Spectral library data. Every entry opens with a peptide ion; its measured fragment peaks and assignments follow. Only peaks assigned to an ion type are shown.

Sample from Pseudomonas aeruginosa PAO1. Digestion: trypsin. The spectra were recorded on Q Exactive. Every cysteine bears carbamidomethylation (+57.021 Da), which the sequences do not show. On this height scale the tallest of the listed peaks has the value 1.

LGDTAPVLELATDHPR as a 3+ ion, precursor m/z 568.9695
• pk 143.118 0.13 a2
• pk 169.133 0.39 internal PV-CO
• pk 171.113 0.23 b2
• pk 173.092 0.06 internal TA
• pk 175.119 0.11 y1
• pk 197.128 0.41 internal PV
• pk 199.071 0.11 internal DT-H2O
• pk 215.139 0.07 internal LE-CO
• pk 217.081 0.08 internal DT
• pk 243.134 0.09 internal LE
• pk 256.092 0.21 internal GDT-H2O
• pk 268.165 0.08 internal APV
• pk 272.171 0.32 y2
• pk 274.103 0.16 internal GDT
• pk 286.139 0.21 b3
• pk 310.212 0.17 internal PVL
• pk 345.140 0.12 internal GDTA
• pk 369.175 0.06 b4-H2O
• pk 387.187 0.06 b4
• pk 409.230 0.54 y3
• pk 439.255 0.23 internal PVLE
• pk 440.210 0.07 b5-H2O
• pk 458.223 0.11 b5
• pk 524.256 0.11 y4
• pk 526.279 0.15 y9(2+)
• pk 552.339 0.09 internal PVLEL
• pk 615.337 0.07 y11-H2O(2+)
• pk 624.340 1.00 y11(2+)
• pk 625.303 0.37 y5
• pk 636.334 0.07 b7-H2O
• pk 654.346 0.08 b7
• pk 659.858 0.15 y12(2+)
• pk 696.339 0.68 y6
• pk 767.889 0.05 y14(2+)
• pk 796.405 0.16 y15(2+)
• pk 809.426 0.52 y7
• pk 878.469 0.05 b9-H2O
• pk 920.457 0.06 y8-H2O
• pk 938.468 0.56 y8
• pk 1051.551 0.65 y9
• pk 1150.621 0.15 y10
• pk 1247.674 0.46 y11
Match probability: 0.99

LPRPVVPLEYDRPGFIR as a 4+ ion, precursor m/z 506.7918
• pk 175.118 0.17 y1
• pk 183.149 0.22 a2
• pk 211.143 0.05 b2
• pk 288.202 0.05 y2
• pk 367.245 0.03 b3
• pk 373.226 0.15 y6(2+)
• pk 454.909 0.25 y11(3+)
• pk 512.271 0.20 y8(2+)
• pk 535.370 0.25 a5
• pk 563.365 0.71 b5
• pk 567.785 0.04 y9-H2O(2+)
• pk 576.792 0.62 y9(2+)
• pk 589.344 0.11 y5
• pk 633.333 0.50 y10(2+)
• pk 634.436 0.31 a6
• pk 637.689 0.10 y16(3+)
• pk 638.023 0.13 y16(3+)+i
• pk 662.434 0.71 b6
• pk 673.349 0.03 y11-NH3(2+)
• pk 681.860 1.00 y11(2+)
• pk 1006.505 0.03 y8-NH3
• pk 1135.556 0.03 y9-NH3
Match probability: 0.99

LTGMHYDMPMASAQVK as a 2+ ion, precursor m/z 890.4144
• pk 129.102 0.33 y1-H2O
• pk 130.086 0.12 y1-NH3
• pk 147.112 0.27 y1
• pk 159.076 0.08 internal TG
• pk 200.103 0.14 internal AQ
• pk 228.134 0.09 internal QV
• pk 246.181 0.33 y2
• pk 254.150 0.15 b3-H2O
• pk 272.161 0.09 b3
• pk 356.229 0.08 y3-H2O
• pk 374.239 0.10 y3
• pk 445.278 0.30 y4
• pk 512.263 0.36 a5
• pk 532.310 0.32 y5
• pk 540.258 0.49 b5
• pk 659.276 0.28 b12-H2O(2+)
• pk 675.325 0.14 a6
• pk 685.314 0.08 b6-H2O
• pk 689.313 0.58 y12(2+)
• pk 703.323 0.34 b6
• pk 734.395 0.33 y7
• pk 783.347 0.13 y14(2+)
• pk 818.353 0.36 b7
• pk 831.441 0.85 y8
• pk 833.878 0.13 y15(2+)
• pk 881.418 0.43 prec-H2O(2+)
• pk 949.381 0.72 b8
• pk 962.485 0.36 y9
• pk 1077.506 0.66 y10
• pk 1177.485 0.12 b10
• pk 1240.575 1.00 y11
• pk 1248.525 0.36 b11
• pk 1335.551 0.12 b12
• pk 1377.630 0.30 y12
• pk 1406.598 0.27 b13
• pk 1534.672 0.10 b14
Match probability: 0.99

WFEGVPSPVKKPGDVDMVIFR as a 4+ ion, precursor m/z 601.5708
• pk 169.133 0.06 internal VP-CO
• pk 175.119 0.24 y1
• pk 185.091 0.20 internal PS
• pk 187.071 0.22 internal EG
• pk 197.128 0.17 internal VP
• pk 249.122 0.18 internal FE-CO
• pk 257.196 0.19 internal KK
• pk 277.117 0.10 internal FE
• pk 305.159 0.06 y2-NH3
• pk 306.159 0.41 a2
• pk 322.186 0.10 y2
• pk 325.222 0.11 internal PVK
• pk 334.139 0.34 internal FEG
• pk 435.271 0.44 y3
• pk 509.305 0.09 internal PSPVK
• pk 563.316 0.06 y15(3+)
• pk 574.797 0.11 y10(2+)
• pk 595.661 0.09 y16(3+)
• pk 637.401 0.22 internal PSPVKK
• pk 638.839 0.06 y11(2+)
• pk 665.379 0.34 y5
• pk 702.887 0.07 y12(2+)
• pk 703.388 0.10 y12(2+)+i
• pk 780.410 0.32 y6
• pk 800.947 0.51 y14(2+)
• pk 844.459 0.08 y15(2+)
• pk 844.965 0.11 y15(2+)+i
• pk 879.475 0.07 y7
• pk 892.991 0.66 y16(2+)
• pk 1148.575 1.00 y10
• pk 1276.668 0.20 y11
Match probability: 0.99

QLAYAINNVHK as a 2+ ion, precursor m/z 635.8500
• pk 101.071 0.31 a1
• pk 110.072 0.24 immonium H
• pk 129.102 0.30 y1-H2O
• pk 130.086 0.09 y1-NH3
• pk 136.076 1.00 immonium Y
• pk 147.113 0.28 y1
• pk 214.155 0.77 a2
• pk 224.139 0.25 b2-H2O
• pk 225.123 0.10 b2-NH3
• pk 242.149 0.42 b2
• pk 266.161 0.24 y2-H2O
• pk 284.171 0.49 y2
• pk 295.177 0.15 b3-H2O
• pk 296.160 0.15 b3-NH3
• pk 313.187 0.35 b3
• pk 383.239 0.09 y3
• pk 459.225 0.25 b4-NH3
• pk 479.757 0.09 y8(2+)
• pk 497.281 0.11 y4
• pk 530.261 0.14 b5-NH3
• pk 611.326 0.40 y5
• pk 626.845 0.60 prec-H2O(2+)
• pk 724.411 0.50 y6
• pk 795.447 0.64 y7
• pk 870.441 0.13 b8-H2O
• pk 958.512 0.50 y8
• pk 1029.548 0.76 y9
Match probability: 0.99

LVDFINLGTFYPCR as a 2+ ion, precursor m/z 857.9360
• pk 120.080 0.08 immonium F
• pk 175.118 0.07 y1
• pk 185.164 0.31 a2
• pk 200.139 0.02 internal IN-CO
• pk 213.159 0.19 b2
• pk 228.133 0.06 internal IN
• pk 233.164 0.04 internal FI-CO
• pk 235.107 0.09 internal DF-CO
• pk 261.159 0.04 internal FI
• pk 263.102 0.13 internal DF
• pk 328.185 0.48 b3
• pk 335.147 0.02 y2
• pk 362.170 0.08 internal VDF
• pk 375.201 0.04 internal FIN
• pk 376.185 0.16 internal DFI
• pk 415.174 0.11 y3-NH3
• pk 432.201 0.48 y3
• pk 447.259 0.23 a4
• pk 475.254 0.20 b4
• pk 488.287 0.02 internal FINL
• pk 490.226 0.05 internal DFIN
• pk 560.342 0.04 a5
• pk 578.234 0.03 y4-NH3
• pk 588.338 0.05 b5
• pk 595.264 0.21 y4
• pk 685.353 0.06 b6-NH3
• pk 702.381 0.05 b6
• pk 742.331 0.16 y5
• pk 798.437 0.02 b7-NH3
• pk 815.463 0.05 b7
• pk 843.379 0.18 y6
• pk 882.389 0.05 y7-H2O
• pk 883.373 0.02 y7-NH3
• pk 900.400 1.00 y7
• pk 1013.484 0.34 y8
• pk 1109.517 0.04 y9-H2O
• pk 1110.503 0.08 y9-NH3
• pk 1127.526 0.97 y9
• pk 1223.590 0.03 y10-NH3
• pk 1240.611 0.35 y10
• pk 1387.679 0.14 y11
• pk 1485.684 0.03 y12-NH3
• pk 1502.705 0.31 y12
Match probability: 0.99